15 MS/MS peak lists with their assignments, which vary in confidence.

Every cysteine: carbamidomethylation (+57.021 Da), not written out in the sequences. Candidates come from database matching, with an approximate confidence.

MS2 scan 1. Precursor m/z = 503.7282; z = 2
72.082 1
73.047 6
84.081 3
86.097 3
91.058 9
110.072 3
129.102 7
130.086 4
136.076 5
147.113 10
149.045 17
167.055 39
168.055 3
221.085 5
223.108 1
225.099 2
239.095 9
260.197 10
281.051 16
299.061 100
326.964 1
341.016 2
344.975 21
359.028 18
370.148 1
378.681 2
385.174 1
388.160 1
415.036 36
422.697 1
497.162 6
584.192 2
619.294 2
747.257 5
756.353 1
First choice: YSHEDDIK
Confidence: highly likely
Could also be: none in contention
Formula: C43H63N11O17; Protein's organism: Flavobacterium johnsoniae
Fragment annotation:
147.11: y1
260.20: y2
129.10: y1-H2O
136.08: immonium Y
747.26: b6
130.09: y1-NH3
110.07: immonium H
86.10: immonium L/I
84.08: immonium K-NH3
378.68: y6++
619.29: y5
388.16: b3
756.35: y6
223.11: a2
370.15: b3-H2O

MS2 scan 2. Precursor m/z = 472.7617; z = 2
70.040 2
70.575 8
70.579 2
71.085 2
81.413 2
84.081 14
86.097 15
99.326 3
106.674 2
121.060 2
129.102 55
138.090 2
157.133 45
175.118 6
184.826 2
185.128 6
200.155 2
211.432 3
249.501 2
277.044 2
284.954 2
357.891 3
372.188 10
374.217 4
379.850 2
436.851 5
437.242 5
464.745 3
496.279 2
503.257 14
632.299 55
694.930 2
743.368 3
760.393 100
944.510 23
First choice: AIKEEAQR
Confidence: almost certain
Could also be: none in contention
Formula: C39H69N13O14; Protein's organism: Flavobacterium johnsoniae
Fragment annotation:
760.39: y6
632.30: y5
157.13: a2
944.51: precursor
86.10: immonium L/I
84.08: immonium K-NH3
503.26: y4
372.19: y6-NH3++
175.12: y1
185.13: b2
437.24: y7++
374.22: y3
743.37: y6-NH3

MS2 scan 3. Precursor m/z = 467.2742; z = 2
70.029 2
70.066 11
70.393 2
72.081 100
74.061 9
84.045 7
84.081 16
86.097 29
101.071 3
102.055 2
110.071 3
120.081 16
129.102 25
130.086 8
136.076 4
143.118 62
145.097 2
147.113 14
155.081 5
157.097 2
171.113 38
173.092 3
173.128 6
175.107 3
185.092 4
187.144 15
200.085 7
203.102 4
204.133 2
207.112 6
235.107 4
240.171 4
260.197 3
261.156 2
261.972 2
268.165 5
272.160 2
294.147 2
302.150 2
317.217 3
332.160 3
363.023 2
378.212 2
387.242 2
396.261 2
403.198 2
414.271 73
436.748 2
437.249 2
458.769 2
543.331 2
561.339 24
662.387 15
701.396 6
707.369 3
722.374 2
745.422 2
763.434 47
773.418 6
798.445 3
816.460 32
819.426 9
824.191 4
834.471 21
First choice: VATTFPGIK
Confidence: almost certain
Could also be: none in contention
Formula: C44H72N10O12; Protein's organism: Flavobacterium johnsoniae
Fragment annotation:
72.08: immonium V
414.27: y4
143.12: a2
763.43: y7
171.11: b2
816.46: y8-H2O
86.10: immonium L/I
129.10: y1-H2O
561.34: y5
834.47: y8
84.08: immonium K-NH3
120.08: immonium F
662.39: y6
147.11: y1
70.07: immonium P
74.06: immonium T
130.09: y1-NH3
268.17: int(PGI)
155.08: int(PG)
203.10: int(TT)
185.09: int(TT-H2O)
173.09: int(AT)
260.20: y2
317.22: y3
175.11: int(TT-CO)
302.15: int(FPG)
272.16: b3
745.42: y7-H2O
396.26: y4-H2O
145.10: int(AT-CO)
403.20: int(TFPG)

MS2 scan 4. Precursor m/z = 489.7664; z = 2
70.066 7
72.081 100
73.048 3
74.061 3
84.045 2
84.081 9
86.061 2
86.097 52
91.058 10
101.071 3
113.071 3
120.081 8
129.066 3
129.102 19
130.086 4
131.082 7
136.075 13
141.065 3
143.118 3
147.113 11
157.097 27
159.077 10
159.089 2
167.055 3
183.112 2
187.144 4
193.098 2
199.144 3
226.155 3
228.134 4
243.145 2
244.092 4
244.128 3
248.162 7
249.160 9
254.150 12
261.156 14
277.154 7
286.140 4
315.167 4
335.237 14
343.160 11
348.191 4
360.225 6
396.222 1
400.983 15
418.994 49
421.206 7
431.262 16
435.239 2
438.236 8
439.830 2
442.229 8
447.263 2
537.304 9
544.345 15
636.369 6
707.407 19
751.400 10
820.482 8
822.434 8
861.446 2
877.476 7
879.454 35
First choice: VGAFLENTK
Confidence: about even
Could also be: VAGFLENTK (less likely)
The peaks leave doubt about the order of one residue pair.
Fragment annotation (first sequence):
72.08: immonium V
86.10: immonium L/I
879.45: y8
157.10: b2
129.10: a2
147.11: y1
751.40: y6
84.08: immonium K-NH3
822.43: y7
120.08: immonium F
248.16: y2
244.09: int(EN)
228.13: b3
130.09: y1-NH3
74.06: immonium T
101.07: int(GA-CO)
129.07: int(GA)
861.45: y8-H2O
84.05: immonium E-H2O

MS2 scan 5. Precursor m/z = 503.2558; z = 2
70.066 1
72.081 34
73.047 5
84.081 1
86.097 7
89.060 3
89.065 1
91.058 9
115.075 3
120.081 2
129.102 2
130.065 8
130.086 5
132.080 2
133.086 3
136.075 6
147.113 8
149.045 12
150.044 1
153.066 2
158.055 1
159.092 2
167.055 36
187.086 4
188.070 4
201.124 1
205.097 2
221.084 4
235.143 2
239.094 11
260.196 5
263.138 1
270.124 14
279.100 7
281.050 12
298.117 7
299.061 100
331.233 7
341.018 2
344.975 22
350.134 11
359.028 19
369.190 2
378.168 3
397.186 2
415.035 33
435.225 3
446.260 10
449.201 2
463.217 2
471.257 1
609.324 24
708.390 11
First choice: (pyro)-QWVYDAIK
Confidence: almost certain
Could also be: none in contention
Formula: C49H68N10O13; Protein's organism: Flavobacterium johnsoniae
Fragment annotation:
72.08: immonium V
609.32: y5
270.12: a2
708.39: y6
350.13: int(YDA)
446.26: y4
147.11: y1
298.12: b2
331.23: y3
86.10: immonium L/I
136.08: immonium Y
260.20: y2
130.09: y1-NH3
378.17: int(VYD)
449.20: int(VYDA)
129.10: y1-H2O
463.22: int(YDAI)
369.19: a3
159.09: immonium W
397.19: b3
84.08: immonium K-NH3

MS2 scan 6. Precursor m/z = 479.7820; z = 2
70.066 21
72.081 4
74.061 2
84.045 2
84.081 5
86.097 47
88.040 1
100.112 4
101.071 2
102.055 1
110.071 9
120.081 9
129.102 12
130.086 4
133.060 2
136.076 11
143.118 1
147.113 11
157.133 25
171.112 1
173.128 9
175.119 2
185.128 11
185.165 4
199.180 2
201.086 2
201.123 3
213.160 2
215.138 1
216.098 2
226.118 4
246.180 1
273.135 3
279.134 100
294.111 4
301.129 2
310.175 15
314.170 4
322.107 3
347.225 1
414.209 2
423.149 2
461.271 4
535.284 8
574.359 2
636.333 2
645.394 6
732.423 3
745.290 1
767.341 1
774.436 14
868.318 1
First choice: ALEALSQVK
Confidence: almost certain
Could also be: none in contention
Formula: C42H75N11O14; Protein's organism: Flavobacterium johnsoniae
Fragment annotation:
86.10: immonium L/I
157.13: a2
774.44: y7
129.10: y1-H2O
185.13: b2
147.11: y1
645.39: y6
84.08: immonium K-NH3
130.09: y1-NH3
314.17: b3
72.08: immonium V
461.27: y4
574.36: y5
101.07: immonium Q
84.05: immonium E-H2O
102.06: immonium E
246.18: y2

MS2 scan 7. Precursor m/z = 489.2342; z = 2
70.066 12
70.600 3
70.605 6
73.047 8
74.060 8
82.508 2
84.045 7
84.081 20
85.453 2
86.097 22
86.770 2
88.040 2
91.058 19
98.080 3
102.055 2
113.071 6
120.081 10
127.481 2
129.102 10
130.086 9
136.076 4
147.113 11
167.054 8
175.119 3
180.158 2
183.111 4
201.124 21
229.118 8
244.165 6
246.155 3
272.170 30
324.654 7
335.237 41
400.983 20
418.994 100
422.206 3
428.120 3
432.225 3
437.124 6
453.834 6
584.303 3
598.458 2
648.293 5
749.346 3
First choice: DITPEM(ox)QK
Confidence: almost certain
Could also be: none in contention
Formula: C40H68N10O16S
Fragment annotation:
86.10: immonium L/I
201.12: a2
84.08: immonium K-NH3
70.07: immonium P
147.11: y1
129.10: y1-H2O
130.09: y1-NH3
74.06: immonium T
229.12: b2
324.65: y5++
84.05: immonium E-H2O
648.29: y5
749.35: y6
422.21: y3
584.30: y5-CH4SO
88.04: a1
102.06: immonium E

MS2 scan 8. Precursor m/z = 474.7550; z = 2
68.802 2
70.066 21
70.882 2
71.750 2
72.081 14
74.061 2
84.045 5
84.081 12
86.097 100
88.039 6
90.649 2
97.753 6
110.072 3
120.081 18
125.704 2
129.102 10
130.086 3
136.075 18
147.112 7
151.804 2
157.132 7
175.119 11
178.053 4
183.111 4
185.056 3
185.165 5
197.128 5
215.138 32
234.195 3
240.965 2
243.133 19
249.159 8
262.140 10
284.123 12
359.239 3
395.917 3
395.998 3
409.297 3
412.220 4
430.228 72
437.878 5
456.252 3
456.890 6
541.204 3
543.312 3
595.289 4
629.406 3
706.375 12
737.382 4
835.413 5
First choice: LEYIPADK
Confidence: almost certain
Could also be: none in contention
Formula: C44H69N9O14
Fragment annotation:
86.10: immonium L/I
430.23: y4
215.14: a2
70.07: immonium P
243.13: b2
136.08: immonium Y
706.38: y6
84.08: immonium K-NH3
284.12: int(PAD)
262.14: y2
129.10: y1-H2O
147.11: y1
88.04: immonium D
84.05: immonium E-H2O
835.41: y7
412.22: y4-H2O
543.31: y5
130.09: y1-NH3

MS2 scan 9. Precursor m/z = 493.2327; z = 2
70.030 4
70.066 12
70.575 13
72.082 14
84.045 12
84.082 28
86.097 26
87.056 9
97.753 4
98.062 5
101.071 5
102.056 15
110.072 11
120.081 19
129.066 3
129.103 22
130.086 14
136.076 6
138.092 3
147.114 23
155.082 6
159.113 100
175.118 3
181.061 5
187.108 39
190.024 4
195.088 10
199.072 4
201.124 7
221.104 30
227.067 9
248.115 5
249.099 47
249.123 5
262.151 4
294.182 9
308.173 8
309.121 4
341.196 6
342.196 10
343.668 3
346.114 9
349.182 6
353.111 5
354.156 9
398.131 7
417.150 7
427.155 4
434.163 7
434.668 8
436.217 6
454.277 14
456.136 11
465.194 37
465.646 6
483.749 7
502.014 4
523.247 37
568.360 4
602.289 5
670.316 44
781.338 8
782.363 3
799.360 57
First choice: SVEFSSSSR
Confidence: almost certain
Could also be: none in contention
Formula: C40H64N12O17; Protein's organism: Flavobacterium johnsoniae
Fragment annotation:
159.11: a2
799.36: y7
670.32: y6
187.11: b2
523.25: y5
120.08: immonium F
102.06: immonium E
72.08: immonium V
84.05: immonium E-H2O
781.34: y7-H2O
436.22: y4
349.18: y3
262.15: y2
175.12: y1

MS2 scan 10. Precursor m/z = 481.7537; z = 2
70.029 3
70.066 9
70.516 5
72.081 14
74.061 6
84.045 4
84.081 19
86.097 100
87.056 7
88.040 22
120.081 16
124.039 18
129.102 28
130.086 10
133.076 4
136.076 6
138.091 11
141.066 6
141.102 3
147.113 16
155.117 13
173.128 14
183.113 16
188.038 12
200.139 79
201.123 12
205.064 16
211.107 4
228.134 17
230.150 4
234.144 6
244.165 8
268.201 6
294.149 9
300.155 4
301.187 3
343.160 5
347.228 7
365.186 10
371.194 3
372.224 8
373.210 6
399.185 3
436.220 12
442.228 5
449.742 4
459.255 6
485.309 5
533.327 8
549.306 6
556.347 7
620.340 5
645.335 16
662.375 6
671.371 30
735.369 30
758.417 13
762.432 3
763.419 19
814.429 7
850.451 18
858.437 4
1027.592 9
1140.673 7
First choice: NLDALAAM(ox)K
Confidence: almost certain
Could also be: none in contention
Formula: C40H71N11O14S
Fragment annotation:
86.10: immonium L/I
200.14: a2
671.37: y7-CH4SO
735.37: y7
129.10: y1-H2O
88.04: immonium D
84.08: immonium K-NH3
228.13: b2
147.11: y1
436.22: y4
130.09: y1-NH3
365.19: y3
294.15: y2
372.22: y4-CH4SO
556.35: y6-CH4SO
87.06: a1
549.31: y5
620.34: y6
343.16: b3
485.31: y5-CH4SO
211.11: b2-NH3
230.15: y2-CH4SO
300.16: int(LDA)
371.19: int(DALA)
301.19: y3-CH4SO

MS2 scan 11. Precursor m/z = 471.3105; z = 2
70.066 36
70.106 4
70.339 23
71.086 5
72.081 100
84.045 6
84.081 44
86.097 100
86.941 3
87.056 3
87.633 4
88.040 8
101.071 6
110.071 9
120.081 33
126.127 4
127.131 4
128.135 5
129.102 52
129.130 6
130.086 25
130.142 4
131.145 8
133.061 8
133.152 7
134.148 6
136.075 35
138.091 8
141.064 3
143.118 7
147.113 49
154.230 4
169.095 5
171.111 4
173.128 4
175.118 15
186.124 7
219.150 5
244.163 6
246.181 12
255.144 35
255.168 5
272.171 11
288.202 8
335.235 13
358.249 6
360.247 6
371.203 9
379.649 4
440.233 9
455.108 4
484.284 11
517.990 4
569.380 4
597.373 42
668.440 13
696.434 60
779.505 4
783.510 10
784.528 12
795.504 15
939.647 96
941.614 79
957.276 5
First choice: RVDLIVVK
Confidence: almost certain
Could also be: none in contention
Formula: C43H80N12O11
Fragment annotation:
86.10: immonium L/I
72.08: immonium V
941.61: precursor
696.43: b6
129.10: y1-H2O
147.11: y1
84.08: immonium K-NH3
597.37: b5
130.09: y1-NH3
795.50: b7
668.44: y6-H2O
246.18: y2
484.28: b4
371.20: b3
88.04: immonium D
569.38: a5

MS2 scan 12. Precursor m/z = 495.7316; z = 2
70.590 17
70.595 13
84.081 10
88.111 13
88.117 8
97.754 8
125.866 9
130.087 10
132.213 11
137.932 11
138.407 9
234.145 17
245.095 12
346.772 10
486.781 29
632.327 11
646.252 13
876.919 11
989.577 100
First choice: M(ox)PNPTAESK
Confidence: highly likely
Could also be: none in contention
Formula: C40H67N11O16S; Protein's organism: Flavobacterium johnsoniae
Fragment annotation:
234.15: y2
245.10: b2
632.33: y6
130.09: y1-NH3
84.08: immonium K-NH3

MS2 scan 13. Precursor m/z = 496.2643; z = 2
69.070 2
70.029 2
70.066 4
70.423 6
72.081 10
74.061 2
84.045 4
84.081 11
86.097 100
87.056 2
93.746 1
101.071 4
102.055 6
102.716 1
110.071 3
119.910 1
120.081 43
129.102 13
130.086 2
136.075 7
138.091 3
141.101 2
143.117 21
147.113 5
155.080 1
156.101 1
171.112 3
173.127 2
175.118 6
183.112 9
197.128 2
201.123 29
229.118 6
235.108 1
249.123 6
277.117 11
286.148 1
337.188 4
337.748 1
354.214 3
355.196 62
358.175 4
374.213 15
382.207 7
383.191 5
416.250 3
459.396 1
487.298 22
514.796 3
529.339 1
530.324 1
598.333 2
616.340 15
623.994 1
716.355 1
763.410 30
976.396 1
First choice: EVFELAQR
Confidence: almost certain
Could also be: none in contention
Formula: C44H70N12O14; Protein's organism: Flavobacterium johnsoniae
Fragment annotation:
86.10: immonium L/I
120.08: immonium F
763.41: y6
201.12: a2
487.30: y4
374.21: y3
616.34: y5
277.12: int(FE)
72.08: immonium V
382.21: y6++
175.12: y1
102.06: a1
249.12: int(FE-CO)
229.12: b2
101.07: immonium Q
84.05: immonium E-H2O
358.18: b3-H2O
598.33: y5-H2O
286.15: y2-NH3

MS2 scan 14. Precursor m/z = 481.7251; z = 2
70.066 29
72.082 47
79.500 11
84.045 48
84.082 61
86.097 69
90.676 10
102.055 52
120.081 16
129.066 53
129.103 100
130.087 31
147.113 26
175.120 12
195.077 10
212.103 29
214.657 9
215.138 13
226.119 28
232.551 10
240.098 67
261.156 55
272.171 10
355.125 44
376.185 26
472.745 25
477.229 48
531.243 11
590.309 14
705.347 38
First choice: EQDLTDNK
Confidence: almost certain
Could also be: none in contention
Formula: C38H63N11O18; Protein's organism: Flavobacterium johnsoniae
Fragment annotation:
129.10: y1-H2O
86.10: immonium L/I
240.10: b2-H2O
84.08: immonium K-NH3
261.16: y2
102.06: a1
477.23: y4
84.05: immonium E-H2O
355.13: b3-H2O
705.35: y6
130.09: y1-NH3
147.11: y1
376.19: y3
590.31: y5
215.14: int(LT)

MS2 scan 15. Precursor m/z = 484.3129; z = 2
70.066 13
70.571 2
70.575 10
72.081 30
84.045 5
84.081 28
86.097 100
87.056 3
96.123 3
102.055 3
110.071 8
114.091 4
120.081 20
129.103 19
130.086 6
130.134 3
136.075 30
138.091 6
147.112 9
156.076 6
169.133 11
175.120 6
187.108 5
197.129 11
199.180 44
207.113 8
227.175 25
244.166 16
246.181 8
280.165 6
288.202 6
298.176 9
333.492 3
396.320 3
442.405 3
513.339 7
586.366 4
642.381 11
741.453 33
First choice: LLVEGPIVK
Confidence: highly likely
Could also be: LLVEGPLVK (less likely)
Leucine and isoleucine cannot be told apart here.
Formula: C46H82N10O12
Fragment annotation (first sequence):
86.10: immonium L/I
199.18: a2
741.45: y7
72.08: immonium V
84.08: immonium K-NH3
227.18: b2
129.10: y1-H2O
70.07: immonium P
642.38: y6
147.11: y1
246.18: y2
513.34: y5
130.09: y1-NH3
84.05: immonium E-H2O
102.06: immonium E

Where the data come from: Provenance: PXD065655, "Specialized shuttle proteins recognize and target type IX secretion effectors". This one is from Flavobacterium johnsoniae. The study asks which PorP/SprF-like shuttle proteins recognize Type B C-terminal domains (CTDs) of type IX secretion substrates in Flavobacterium johnsoniae. Strains producing sfGFP fused to various CTDs, or periplasmic sfGFP as a control, were cross-linked and anti-GFP pull-downs were analysed by label-free quantitative proteomics, with three biological replicates each injected three times. Cleaved with trypsin. MS instrument: Q Exactive Plus. Peaks come from MaxQuant's processed lists, in which most multiply charged fragments are given as 1+.